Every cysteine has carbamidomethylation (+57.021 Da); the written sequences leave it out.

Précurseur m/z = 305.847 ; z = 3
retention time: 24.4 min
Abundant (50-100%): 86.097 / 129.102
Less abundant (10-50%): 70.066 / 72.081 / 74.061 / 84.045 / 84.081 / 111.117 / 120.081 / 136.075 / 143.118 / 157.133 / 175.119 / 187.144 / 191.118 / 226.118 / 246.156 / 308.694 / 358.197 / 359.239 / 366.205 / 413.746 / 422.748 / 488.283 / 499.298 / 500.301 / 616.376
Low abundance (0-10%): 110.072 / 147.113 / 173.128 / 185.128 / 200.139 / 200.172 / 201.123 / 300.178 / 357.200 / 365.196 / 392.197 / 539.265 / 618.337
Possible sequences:
  ALDKELAR (prob. 99%)
Modified residues: none | Calculated monoisotopic mass: 914.5185 Da | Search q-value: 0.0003 | Taxon: Homo sapiens | Neutral mass: 914.519 Da | Residues the ladder does not order: none
Assigned peaks:
84.05	Imm-E-H2O
84.08	Imm-K-NH3
86.10	Imm-L/I
157.13	a2
175.12	y1
185.13	b2
246.16	y2
300.18	y5-NH3^2
308.69	y5^2
357.20	y6-H2O^2
359.24	y3
366.21	y6^2
413.75	y7-H2O^2
422.75	y7^2
488.28	y4
616.38	y5

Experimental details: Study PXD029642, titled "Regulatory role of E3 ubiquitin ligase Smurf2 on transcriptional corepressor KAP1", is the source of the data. Biological source: Homo sapiens. The study asks how the E3 ubiquitin ligase SMURF2 binds, ubiquitinates and regulates the transcriptional corepressor KAP1. FLAG-KAP1 was co-expressed in HEK293T cells with wild-type SMURF2, catalytically inactive SMURF2 (CG) or an empty MYC vector. FLAG-KAP1 complexes were immunoprecipitated and analysed by mass spectrometry to define the KAP1 interactome and its ubiquitination. Sample details: strain: HEK293T; material: cells; genotype: FLAG-KAP1 overexpression. The protein sample was treated with trypsin for digestion. Spectra from Q Exactive, fragmentation method HCD.